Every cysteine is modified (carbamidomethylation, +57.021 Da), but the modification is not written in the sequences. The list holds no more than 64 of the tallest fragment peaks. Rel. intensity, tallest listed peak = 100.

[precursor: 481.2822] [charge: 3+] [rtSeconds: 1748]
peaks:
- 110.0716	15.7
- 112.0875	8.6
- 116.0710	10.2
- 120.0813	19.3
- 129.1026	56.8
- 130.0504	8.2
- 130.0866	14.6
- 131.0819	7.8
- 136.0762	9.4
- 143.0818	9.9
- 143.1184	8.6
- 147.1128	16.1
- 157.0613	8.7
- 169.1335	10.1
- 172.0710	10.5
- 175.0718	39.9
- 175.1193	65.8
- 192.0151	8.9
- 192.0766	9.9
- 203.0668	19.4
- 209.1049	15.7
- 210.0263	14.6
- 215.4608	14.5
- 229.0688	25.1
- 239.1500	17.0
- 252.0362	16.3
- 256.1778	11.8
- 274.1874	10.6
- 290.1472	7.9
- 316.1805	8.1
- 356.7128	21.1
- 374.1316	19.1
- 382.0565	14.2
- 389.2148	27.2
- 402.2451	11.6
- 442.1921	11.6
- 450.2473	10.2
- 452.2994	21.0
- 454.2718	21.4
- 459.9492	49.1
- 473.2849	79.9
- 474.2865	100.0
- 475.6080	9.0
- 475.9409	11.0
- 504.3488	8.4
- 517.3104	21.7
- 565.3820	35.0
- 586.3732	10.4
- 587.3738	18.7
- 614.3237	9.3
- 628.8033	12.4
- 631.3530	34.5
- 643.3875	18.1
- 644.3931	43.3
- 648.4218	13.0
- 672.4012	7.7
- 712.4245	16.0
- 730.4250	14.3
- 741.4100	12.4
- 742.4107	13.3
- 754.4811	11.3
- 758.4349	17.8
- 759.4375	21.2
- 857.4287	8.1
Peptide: VRPVLM(ox)VNKVDR
Posterior probability: 99%
Competing matches: none
Mods: oxidation on M6; Residues the ladder does not order: V1-R2, P3-V4
Matched peaks:
112.0875,Imm-R-NH3
175.1193,y1
239.1500,b2-NH3
256.1778,b2
274.1874,b5-H2O++
290.1472,y2
316.1805,y5++
356.7128,b6++
389.2148,y3
452.2994,b4
459.9492,precursor-CH4SO+++
475.6080,precursor-NH3+++
475.9409,precursor-NH3+++ 13C
517.3104,y4
565.3820,b5
614.3237,y5-NH3
631.3530,y5
648.4218,b6-CH4SO
712.4245,b6
730.4250,y6

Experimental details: Species: Ectocarpus siliculosus. Conditions of this sample: strain: Ec32; material: histones from isolated nuclei; extract: acid-extracted histones, SDS-PAGE gel band, protease digest. The proteins were cleaved with trypsin. The peptide ions were fragmented by HCD; the mass spectrometer was Q Exactive HF-X.